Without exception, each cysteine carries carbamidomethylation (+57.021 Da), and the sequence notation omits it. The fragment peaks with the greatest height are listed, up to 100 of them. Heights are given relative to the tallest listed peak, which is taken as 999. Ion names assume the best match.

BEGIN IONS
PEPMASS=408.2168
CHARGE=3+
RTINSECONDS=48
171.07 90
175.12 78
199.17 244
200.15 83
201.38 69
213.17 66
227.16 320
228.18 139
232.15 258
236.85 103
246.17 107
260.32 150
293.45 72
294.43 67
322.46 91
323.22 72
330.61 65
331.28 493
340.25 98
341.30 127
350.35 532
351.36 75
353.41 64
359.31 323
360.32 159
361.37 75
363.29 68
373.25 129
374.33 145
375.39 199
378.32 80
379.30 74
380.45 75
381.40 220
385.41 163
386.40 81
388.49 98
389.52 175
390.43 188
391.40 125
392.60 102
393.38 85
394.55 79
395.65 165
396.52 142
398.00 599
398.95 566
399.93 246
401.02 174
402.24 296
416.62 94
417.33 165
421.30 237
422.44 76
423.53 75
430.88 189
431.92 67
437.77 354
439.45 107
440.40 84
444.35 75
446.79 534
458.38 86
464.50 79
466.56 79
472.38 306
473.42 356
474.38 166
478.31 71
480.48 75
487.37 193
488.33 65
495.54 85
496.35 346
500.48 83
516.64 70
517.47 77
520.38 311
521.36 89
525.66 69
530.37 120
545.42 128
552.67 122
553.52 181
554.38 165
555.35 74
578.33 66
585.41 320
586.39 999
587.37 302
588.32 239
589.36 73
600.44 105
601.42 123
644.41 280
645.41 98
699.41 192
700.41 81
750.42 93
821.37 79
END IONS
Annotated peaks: y1 = 175.12, y2 = 232.15, y3 = 331.28, y4 = 402.24, y5 = 473.42, b5 = 578.33, b7 = 750.42, b8 = 821.37, b9²⁺ = 446.79, b10²⁺ = 496.35, b9-H2O²⁺ = 437.77
Proposed sequence: LYTSLGDAAVGR 99%
Precursor error: -5.5 ppm; Share of listed intensity explained: 18%; Cleavages seen: 6 of 11

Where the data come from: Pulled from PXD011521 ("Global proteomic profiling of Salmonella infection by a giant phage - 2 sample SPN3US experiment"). Cleaved with trypsin. Data acquired on LTQ Orbitrap Velos. Fragments were measured at unit resolution, so match them within 0.5 m/z.